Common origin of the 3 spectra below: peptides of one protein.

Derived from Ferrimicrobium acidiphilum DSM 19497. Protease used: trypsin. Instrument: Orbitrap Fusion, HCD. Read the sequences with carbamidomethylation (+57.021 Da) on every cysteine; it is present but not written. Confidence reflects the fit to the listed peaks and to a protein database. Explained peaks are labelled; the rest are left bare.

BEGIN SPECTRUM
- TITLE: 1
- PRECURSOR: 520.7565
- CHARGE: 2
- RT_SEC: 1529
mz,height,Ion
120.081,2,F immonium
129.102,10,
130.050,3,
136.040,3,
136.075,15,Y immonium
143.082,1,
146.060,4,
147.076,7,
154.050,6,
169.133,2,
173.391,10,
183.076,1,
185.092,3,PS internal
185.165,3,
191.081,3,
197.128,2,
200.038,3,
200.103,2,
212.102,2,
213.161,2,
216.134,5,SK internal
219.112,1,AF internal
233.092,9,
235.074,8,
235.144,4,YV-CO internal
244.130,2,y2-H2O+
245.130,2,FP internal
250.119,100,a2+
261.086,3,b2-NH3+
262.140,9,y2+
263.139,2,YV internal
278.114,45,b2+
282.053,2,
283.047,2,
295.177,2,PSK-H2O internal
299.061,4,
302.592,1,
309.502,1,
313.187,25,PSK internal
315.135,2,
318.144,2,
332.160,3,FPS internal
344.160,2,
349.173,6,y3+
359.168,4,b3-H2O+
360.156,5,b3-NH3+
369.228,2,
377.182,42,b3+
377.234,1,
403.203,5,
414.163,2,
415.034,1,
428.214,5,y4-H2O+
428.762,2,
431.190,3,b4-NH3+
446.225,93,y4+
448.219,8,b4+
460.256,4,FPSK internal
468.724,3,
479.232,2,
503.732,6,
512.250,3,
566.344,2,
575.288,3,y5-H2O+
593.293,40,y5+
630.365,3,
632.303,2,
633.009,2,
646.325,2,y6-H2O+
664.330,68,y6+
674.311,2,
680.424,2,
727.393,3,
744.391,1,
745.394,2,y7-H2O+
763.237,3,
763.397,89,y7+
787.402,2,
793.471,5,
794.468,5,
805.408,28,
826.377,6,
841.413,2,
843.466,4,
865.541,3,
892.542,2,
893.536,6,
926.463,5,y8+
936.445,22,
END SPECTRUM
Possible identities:
* NYVAFPSKD | 0.99

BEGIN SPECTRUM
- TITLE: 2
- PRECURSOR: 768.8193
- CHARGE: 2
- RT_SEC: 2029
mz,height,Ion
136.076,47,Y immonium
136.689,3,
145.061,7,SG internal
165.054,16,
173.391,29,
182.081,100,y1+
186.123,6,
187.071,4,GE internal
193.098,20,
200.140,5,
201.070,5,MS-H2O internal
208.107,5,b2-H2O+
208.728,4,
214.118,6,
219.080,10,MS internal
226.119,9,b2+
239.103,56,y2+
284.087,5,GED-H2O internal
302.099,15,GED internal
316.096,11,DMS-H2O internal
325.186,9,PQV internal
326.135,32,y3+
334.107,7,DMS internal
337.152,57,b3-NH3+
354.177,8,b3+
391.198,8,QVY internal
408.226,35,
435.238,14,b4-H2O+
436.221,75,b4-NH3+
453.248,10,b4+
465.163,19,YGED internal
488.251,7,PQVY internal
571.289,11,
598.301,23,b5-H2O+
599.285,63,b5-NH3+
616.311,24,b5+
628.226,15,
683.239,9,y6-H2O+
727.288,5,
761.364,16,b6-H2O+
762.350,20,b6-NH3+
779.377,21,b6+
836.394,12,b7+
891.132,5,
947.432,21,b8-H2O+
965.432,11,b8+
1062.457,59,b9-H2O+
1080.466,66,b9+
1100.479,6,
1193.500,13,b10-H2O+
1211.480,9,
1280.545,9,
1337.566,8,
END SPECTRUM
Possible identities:
* QPQVYYGEDMSGY | 0.99

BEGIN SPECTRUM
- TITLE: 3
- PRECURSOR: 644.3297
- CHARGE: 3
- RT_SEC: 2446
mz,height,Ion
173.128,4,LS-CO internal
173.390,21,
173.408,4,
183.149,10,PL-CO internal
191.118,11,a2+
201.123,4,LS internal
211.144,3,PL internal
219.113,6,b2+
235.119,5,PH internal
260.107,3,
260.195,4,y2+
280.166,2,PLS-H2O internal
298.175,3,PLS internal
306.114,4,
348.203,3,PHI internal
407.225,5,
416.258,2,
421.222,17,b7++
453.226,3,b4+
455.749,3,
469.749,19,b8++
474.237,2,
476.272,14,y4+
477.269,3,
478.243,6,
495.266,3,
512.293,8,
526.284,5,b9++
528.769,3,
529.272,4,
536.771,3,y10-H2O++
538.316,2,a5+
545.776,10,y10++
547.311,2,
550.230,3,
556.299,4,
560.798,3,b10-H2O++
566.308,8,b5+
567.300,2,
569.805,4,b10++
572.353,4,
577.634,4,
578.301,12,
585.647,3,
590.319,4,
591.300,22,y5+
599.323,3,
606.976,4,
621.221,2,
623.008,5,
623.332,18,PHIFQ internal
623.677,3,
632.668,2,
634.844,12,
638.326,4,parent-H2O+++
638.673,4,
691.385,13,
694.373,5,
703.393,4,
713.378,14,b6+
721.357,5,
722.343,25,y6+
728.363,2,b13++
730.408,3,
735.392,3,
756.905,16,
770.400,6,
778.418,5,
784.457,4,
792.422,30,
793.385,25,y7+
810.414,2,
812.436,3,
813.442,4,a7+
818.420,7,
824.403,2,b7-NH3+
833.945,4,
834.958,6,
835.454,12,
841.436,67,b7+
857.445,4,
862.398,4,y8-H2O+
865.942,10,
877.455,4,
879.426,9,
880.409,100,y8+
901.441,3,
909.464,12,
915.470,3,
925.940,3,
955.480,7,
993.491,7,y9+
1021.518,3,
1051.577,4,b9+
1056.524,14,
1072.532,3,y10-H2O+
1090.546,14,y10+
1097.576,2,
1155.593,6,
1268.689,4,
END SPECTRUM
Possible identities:
* AFPHIFQPLSAMN[Deamidated]SQ[Deamidated]IK | 0.98

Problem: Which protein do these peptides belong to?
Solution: Uncharacterized protein (FEAC_18960, A0A0D8FVY4).

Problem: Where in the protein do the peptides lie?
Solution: NYVAFPSKD (143-151), QPQVYYGEDMSGY (470-482), AFPHIFQPLSAMNSQIK (647-663).

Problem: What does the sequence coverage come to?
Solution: 39 of 954 residues (4%).